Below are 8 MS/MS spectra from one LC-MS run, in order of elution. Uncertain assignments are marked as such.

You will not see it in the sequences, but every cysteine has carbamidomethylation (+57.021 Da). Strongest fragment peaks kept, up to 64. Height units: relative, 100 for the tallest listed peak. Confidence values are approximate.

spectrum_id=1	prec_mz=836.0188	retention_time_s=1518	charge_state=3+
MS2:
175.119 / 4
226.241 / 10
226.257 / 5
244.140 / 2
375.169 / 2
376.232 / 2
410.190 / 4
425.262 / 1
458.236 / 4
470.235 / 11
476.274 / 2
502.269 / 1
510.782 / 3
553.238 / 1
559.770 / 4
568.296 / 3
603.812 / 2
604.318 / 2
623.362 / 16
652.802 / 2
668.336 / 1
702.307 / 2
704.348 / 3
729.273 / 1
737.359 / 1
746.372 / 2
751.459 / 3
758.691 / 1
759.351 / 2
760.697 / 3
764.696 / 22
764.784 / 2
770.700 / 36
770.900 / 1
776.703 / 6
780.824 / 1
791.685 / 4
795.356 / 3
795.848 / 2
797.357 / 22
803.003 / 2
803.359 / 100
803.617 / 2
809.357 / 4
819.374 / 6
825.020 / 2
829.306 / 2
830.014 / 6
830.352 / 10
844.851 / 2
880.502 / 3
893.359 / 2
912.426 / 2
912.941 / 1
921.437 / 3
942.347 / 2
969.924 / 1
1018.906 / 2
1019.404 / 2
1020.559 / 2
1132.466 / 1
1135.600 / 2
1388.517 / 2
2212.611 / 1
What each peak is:
- y1 +R, 175.119
- y3 +HI, 425.262
- y5 +PT, 623.362
- y6 +K, 751.459
- y6++, 376.232
- y7 +E, 880.502
- y8++ +A, 476.274
- y9++ +S(ph), 559.770
- y11++ +AD, 652.802
- y17++, 1018.906
- b2 +RS, 244.140
- b4 +PE, 470.235
- b6 +PH, 704.348
- b7 +D, 819.374
- b7++, 410.190
- b12, 1388.517
- b16++, 942.347
- y9-H3PO4, 1020.559
- y9-H3PO4++, 510.782
- y10-H3PO4++, 568.296
- y11-H3PO4++, 603.812
- y12-H3PO4++, 668.336
- y14-H3PO4++, 795.356
- y17-H3PO4++, 969.924
- b13-H3PO4++, 729.273
- b14-H3PO4++, 764.784
- b15-H3PO4++, 829.306
- b16-H3PO4++, 893.359
- precursor-H3PO4+++, 803.359
- precursor-H2O+++, 830.014
- y11-H3PO4++ isotope, 604.318
- precursor-H2O+++ isotope, 830.352
- y17++ isotope, 1019.404
Rank 1: RSPEPHDS(ph)SEADS(ph)AEKPTHIR
P(correct): 50%
Lower-ranked matches: RSPEPHDSS(ph)EADS(ph)AEKPTHIR 50%
Localization is not certain.

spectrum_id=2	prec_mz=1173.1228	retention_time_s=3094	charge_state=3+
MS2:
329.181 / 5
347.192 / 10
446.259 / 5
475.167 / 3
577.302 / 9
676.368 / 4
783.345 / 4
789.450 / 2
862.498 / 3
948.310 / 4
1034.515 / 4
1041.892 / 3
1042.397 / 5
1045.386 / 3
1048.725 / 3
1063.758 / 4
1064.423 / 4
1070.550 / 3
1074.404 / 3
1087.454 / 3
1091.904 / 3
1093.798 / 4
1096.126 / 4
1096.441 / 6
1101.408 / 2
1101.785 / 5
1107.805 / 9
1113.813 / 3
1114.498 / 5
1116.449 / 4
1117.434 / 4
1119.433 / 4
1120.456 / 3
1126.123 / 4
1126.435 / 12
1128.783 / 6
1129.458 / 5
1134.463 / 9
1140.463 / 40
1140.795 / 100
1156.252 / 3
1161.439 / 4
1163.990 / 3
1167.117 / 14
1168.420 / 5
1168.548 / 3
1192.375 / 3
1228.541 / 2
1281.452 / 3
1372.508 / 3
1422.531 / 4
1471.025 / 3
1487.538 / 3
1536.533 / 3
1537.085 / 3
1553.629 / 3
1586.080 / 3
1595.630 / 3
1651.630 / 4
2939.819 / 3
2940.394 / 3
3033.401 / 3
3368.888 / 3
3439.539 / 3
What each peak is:
- y3 +EAK, 347.192
- y4 +V, 446.259
- y5 +M, 577.302
- y6 +V, 676.368
- y7 +I, 789.450
- b4, 475.167
- b8, 948.310
- b10 +ED, 1192.375
- b18++, 1091.904
- b21++ +S(ph)PD, 1281.452
- b24++ +S(ph)IV, 1471.025
- b25++ +M, 1536.533
- b26++ +V, 1586.080
- y3-H2O, 329.181
- y10-H3PO4, 1070.550
- y19-H3PO4++, 1114.498
- b19-H3PO4++, 1126.435
- b23-H3PO4++, 1372.508
- b25-H3PO4++, 1487.538
- b26-H3PO4++, 1537.085
- precursor-H3PO4+++, 1140.463
- precursor-H2O+++, 1167.117
- precursor-H3PO4+++ isotope, 1140.795
Rank 1: TEEDENDDEDHEHKDDKTS(ph)PDS(ph)IVMVEAK
P(correct): 85%
Lower-ranked matches: something else 15%
Calculated mass: 3516.3437 Da
Stretches of unproven order: T1-D4, E5-D8, E9-D10, H11-T18, S19-D21, E27-K29

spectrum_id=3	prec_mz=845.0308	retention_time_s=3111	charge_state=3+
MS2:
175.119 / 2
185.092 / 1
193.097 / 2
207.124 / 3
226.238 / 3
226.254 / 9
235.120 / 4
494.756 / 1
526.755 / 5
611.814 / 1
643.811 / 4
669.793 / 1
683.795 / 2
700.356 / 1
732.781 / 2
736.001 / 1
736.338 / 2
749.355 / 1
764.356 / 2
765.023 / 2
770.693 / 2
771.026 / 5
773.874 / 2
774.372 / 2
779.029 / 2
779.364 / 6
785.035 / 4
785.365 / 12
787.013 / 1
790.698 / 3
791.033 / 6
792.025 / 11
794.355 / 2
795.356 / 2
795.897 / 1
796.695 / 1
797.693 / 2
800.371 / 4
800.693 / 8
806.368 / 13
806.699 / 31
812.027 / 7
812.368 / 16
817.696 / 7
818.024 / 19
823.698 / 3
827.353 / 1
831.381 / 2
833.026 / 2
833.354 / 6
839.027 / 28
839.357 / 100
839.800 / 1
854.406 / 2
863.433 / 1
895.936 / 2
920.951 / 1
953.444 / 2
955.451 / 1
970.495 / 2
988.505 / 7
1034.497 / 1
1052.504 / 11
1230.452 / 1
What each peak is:
- y1 +R, 175.119
- y8, 854.406
- y9 +T, 955.451
- y10 +P, 1052.504
- y10++, 526.755
- y12++ +PH, 643.811
- y13++ +I, 700.356
- y14++ +M(ox), 773.874
- y15++ +D, 831.381
- y7-H2O, 749.355
- y10-CH4SO, 988.505
- y10-H2O, 1034.497
- y10-CH4SO++, 494.756
- y12-CH4SO++, 611.814
- b10-NH3, 1230.452
- b12-NH3++, 732.781
- precursor-H3PO4+++, 812.368
- precursor-CH4SO+++, 823.698
- precursor-H2O+++, 839.027
- precursor-NH3+++, 839.357
- int. PH-CO, 207.124
- int. PH, 235.120
- y14++ isotope, 774.372
Rank 1: QTTS(ph)MDKDM(ox)IPHPTSGSTLSM(ox)R
P(correct): 40%
Lower-ranked matches: QT(ph)TSMDKDM(ox)IPHPTSGSTLSM(ox)R 25%; QTT(ph)SMDKDM(ox)IPHPTSGSTLSM(ox)R 20%
Localization is not certain.

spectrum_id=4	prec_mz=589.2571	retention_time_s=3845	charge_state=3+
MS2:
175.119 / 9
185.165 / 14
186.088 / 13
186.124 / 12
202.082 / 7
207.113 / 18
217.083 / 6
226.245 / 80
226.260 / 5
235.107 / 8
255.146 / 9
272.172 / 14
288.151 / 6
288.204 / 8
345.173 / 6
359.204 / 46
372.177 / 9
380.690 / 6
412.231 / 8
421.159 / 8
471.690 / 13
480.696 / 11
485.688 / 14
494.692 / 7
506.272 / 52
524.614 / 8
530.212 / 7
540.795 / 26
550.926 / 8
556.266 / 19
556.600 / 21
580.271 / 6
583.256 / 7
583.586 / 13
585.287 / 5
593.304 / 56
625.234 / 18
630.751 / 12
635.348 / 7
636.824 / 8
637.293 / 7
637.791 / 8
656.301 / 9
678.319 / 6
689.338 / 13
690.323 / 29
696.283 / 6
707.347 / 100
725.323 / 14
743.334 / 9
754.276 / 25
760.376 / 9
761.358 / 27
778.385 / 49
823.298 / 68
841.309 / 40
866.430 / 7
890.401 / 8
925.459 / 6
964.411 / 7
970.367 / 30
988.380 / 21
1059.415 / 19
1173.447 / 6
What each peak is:
- y1 +R, 175.119
- y2 +P, 272.172
- y3 +S, 359.204
- y4 +F, 506.272
- y5 +S, 593.304
- y6 +N, 707.347
- y7 +A, 778.385
- y8 +F, 925.459
- y12++, 678.319
- b5, 625.234
- b6 +E, 754.276
- b7 +S, 841.309
- b7++, 421.159
- b8 +F, 988.380
- b8++, 494.692
- b9 +A, 1059.415
- b9++, 530.212
- b11++ +NS, 630.751
- y2-NH3, 255.146
- y5-H2O++, 288.151
- y6-H2O, 689.338
- y6-NH3, 690.323
- y6-H2O++, 345.173
- y7-H2O, 760.376
- y7-NH3, 761.358
- y7-H2O++, 380.690
- b4-H3PO4, 412.231
- b6-H3PO4, 656.301
- b7-H3PO4, 743.334
- b7-H2O, 823.298
- b8-H3PO4, 890.401
- b8-H2O, 970.367
- b8-H2O++, 485.688
- precursor-H3PO4+++, 556.600
- precursor-H2O+++, 583.256
- precursor-NH3+++, 583.586
- int. AN, 186.088
- int. NS, 202.082
- int. SF-CO, 207.113
- int. ES, 217.083
- int. SF, 235.107
Rank 1: SRS(ph)VDESFANSFSPR
P(correct): 85%
Lower-ranked matches: S(ph)RSVDESFANSFSPR 10%
Localization is not certain.
Calculated mass: 1764.7468 Da
Stretches of unproven order: S1-S3, V4-D5

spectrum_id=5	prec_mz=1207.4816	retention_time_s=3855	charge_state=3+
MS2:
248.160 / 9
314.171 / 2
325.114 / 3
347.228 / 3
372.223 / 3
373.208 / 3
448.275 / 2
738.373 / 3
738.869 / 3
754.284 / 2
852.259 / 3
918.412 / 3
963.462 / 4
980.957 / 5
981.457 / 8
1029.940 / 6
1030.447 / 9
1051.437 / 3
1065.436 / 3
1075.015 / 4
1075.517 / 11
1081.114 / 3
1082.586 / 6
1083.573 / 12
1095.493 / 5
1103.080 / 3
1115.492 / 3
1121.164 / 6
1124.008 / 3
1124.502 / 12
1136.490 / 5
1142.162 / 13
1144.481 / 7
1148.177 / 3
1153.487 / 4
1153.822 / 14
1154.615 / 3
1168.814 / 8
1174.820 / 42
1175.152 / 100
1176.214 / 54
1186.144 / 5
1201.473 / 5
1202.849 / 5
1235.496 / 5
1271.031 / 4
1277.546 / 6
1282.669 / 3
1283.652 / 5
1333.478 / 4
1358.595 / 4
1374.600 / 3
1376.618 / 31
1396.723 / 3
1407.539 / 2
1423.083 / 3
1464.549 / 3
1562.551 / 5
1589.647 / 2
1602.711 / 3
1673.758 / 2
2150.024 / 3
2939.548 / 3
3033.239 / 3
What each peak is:
- y2 +TK, 248.160
- y3 +V, 347.228
- y4 +T, 448.275
- y8, 963.462
- y12++, 738.373
- y17++, 1029.940
- y20++ +GGD, 1144.481
- y24++, 1407.539
- b3 +ALE, 314.171
- b9, 1051.437
- b11 +S(ph)D, 1333.478
- b14 +GGD, 1562.551
- y17-H3PO4++, 980.957
- y20-H3PO4++, 1095.493
- b11-H3PO4, 1235.496
- b14-H3PO4, 1464.549
- precursor-H3PO4+++, 1174.820
- precursor-CH4SO+++, 1186.144
- precursor-H2O+++, 1201.473
- y12++ isotope, 738.869
- y17-H3PO4++ isotope, 981.457
- y17++ isotope, 1030.447
- precursor-H3PO4+++ isotope, 1175.152
Rank 1: ALESM(ox)MKDES(ph)DGGDGETES(ph)QRLDEEEQTVTK
P(correct): 40%
Lower-ranked matches: ALESMM(ox)KDES(ph)DGGDGETES(ph)QRLDEEEQTVTK 30%; ALESM(ox)MKDES(ph)DGGDGET(ph)ESQRLDEEEQTVTK 15%; ALES(ph)M(ox)MKDESDGGDGETES(ph)QRLDEEEQTVTK 5%; something else 10%
Localization is not certain.

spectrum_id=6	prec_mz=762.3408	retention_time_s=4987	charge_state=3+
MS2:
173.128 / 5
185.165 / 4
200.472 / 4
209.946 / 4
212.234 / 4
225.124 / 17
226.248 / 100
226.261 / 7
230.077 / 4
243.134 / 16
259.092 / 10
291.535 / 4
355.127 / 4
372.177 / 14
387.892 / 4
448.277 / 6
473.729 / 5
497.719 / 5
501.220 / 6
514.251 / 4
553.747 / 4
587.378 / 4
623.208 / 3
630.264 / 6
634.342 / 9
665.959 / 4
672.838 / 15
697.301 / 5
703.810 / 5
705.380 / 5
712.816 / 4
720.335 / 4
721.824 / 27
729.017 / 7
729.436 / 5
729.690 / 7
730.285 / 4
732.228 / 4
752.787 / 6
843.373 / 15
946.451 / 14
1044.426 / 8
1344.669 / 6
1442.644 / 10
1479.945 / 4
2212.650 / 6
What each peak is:
- y4, 448.277
- y6 +AD, 634.342
- y7 +A, 705.380
- y10 +DS(ph)G, 1044.426
- y14, 1442.644
- y14++, 721.824
- b2 +(ac)-SI, 243.134
- b3 +E, 372.177
- b4 +E, 501.220
- b5 +E, 630.264
- b7 +NV, 843.373
- y10-H3PO4, 946.451
- y10-H3PO4++, 473.729
- y14-H3PO4, 1344.669
- y14-H3PO4++, 672.838
- y14-H2O++, 712.816
- b2-H2O, 225.124
- precursor-H3PO4+++, 729.690
- int. EE, 259.092
- int. PTTVD, 514.251
Rank 1: (ac)-SIEEENVPTTVDS(ph)GAADTTVK
P(correct): 90%
Calculated mass: 2283.9995 Da
Stretches of unproven order: S1-I2, N6-V7, P8-V11, D12-G14, A16-D17, T18-K21

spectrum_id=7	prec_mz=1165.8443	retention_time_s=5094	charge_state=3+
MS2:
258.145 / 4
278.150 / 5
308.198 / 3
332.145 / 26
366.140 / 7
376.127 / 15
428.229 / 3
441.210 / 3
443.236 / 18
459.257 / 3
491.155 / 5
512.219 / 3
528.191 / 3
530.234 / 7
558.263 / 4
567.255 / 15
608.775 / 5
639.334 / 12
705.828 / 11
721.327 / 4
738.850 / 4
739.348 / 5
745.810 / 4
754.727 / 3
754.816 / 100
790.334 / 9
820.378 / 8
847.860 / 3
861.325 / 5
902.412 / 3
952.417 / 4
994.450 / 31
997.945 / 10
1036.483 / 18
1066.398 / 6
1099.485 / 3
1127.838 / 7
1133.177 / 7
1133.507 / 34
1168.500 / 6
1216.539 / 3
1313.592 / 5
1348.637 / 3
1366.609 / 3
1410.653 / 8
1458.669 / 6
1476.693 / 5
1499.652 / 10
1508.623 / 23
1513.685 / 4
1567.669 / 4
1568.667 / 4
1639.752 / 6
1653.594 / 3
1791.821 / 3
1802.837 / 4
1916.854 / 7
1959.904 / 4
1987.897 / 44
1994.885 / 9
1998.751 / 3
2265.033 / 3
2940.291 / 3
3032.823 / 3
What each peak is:
- y5, 443.236
- y6 +D, 558.263
- y7 +Y, 721.327
- y11, 1133.507
- y11++, 567.255
- y14 +PPT(ph), 1508.623
- y14++, 754.816
- y15++ +A, 790.334
- b5, 530.234
- b11, 1036.483
- b14 +PSQ, 1348.637
- b15 +Q, 1476.693
- b15++, 738.850
- b16 +Y, 1639.752
- b16++, 820.378
- b18 +YN, 1916.854
- b19 +A, 1987.897
- b19++, 994.450
- y12-H3PO4, 1216.539
- y12-H3PO4++, 608.775
- y13-H3PO4, 1313.592
- y14-H3PO4, 1410.653
- y14-H3PO4++, 705.828
- y14-H2O++, 745.810
- b15-H2O, 1458.669
- b22-H3PO4, 2265.033
- a3, 278.150
- a19, 1959.904
- precursor-H3PO4+++, 1133.177
- int. PPT(ph), 376.127
- int. PSQQ, 441.210
- b15++ isotope, 739.348
Rank 1: (pyro)-QPPSHPPPGSAPSQQYYNAPPT(ph)PPSMYDGPGGR
P(correct): 90%
Calculated mass: 3494.5027 Da
Stretches of unproven order: Q1-H5, P6-A11, P12-Q14, Y17-N18, P20-T22, P23-M26, G29-R33

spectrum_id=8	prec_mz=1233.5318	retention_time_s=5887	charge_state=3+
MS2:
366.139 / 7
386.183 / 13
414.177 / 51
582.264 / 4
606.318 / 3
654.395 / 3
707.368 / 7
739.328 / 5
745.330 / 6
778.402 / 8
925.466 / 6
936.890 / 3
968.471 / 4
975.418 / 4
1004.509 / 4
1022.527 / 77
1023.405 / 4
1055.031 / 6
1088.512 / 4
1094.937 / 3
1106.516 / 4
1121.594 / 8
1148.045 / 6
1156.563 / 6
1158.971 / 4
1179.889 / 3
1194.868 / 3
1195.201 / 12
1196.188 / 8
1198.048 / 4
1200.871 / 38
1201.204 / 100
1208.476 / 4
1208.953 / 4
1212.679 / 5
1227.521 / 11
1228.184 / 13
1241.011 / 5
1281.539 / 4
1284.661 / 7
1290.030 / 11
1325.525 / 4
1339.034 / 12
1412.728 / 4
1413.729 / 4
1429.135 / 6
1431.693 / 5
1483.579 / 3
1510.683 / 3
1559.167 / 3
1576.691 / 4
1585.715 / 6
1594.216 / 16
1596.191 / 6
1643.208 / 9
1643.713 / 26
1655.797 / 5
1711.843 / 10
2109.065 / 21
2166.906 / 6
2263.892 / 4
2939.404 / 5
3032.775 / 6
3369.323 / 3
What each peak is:
- y6, 606.318
- y7 +T, 707.368
- y8 +A, 778.402
- y9 +F, 925.466
- y10 +P, 1022.527
- y11 +V, 1121.594
- y12 +Y, 1284.661
- y13 +Q, 1412.728
- y17, 1711.843
- y19++ +SH, 968.471
- y30++, 1559.167
- y32++ +PA, 1643.208
- b3 +(ac)-AYH, 414.177
- b5 +PA, 582.264
- b6 +Y, 745.330
- b8 +TE, 975.418
- b25++, 1339.034
- y10-H2O, 1004.509
- y23-H3PO4++, 1088.512
- y32-H3PO4++, 1594.216
- b22-H3PO4++, 1094.937
- b23-H3PO4++, 1158.971
- b25-H3PO4++, 1290.030
- a3, 386.183
- precursor-H3PO4+++, 1200.871
- precursor-H2O+++, 1227.521
- precursor-H3PO4+++ isotope, 1201.204
- y13 isotope, 1413.729
- y32++ isotope, 1643.713
Rank 1: (ac)-AYHPAYTETMSMGGGS(ph)SHGGGQQYVPFATSSGSLR
P(correct): 55%
Lower-ranked matches: (ac)-AYHPAYTETMS(ph)MGGGSSHGGGQQYVPFATSSGSLR 15%; (ac)-AYHPAYTETMSMGGGSS(ph)HGGGQQYVPFATSSGSLR 10%; (ac)-AYHPAYTET(ph)MSMGGGSSHGGGQQYVPFATSSGSLR 5%
Localization is not certain.

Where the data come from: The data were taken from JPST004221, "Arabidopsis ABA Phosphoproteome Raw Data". Source organism: Arabidopsis thaliana. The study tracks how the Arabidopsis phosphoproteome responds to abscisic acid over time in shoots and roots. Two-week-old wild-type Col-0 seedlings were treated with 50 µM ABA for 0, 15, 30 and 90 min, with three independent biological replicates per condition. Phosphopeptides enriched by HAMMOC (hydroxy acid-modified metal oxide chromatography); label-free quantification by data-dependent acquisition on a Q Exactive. Sample details: strain: Col-0; genotype: wild type; material: root; treatment: abscisic acid (ABA); dose: 50 µM; time: 0 min; extract: phosphopeptide enrichment (HAMMOC). Protein digestion was performed with trypsin. Data were collected with HCD fragmentation on Q Exactive.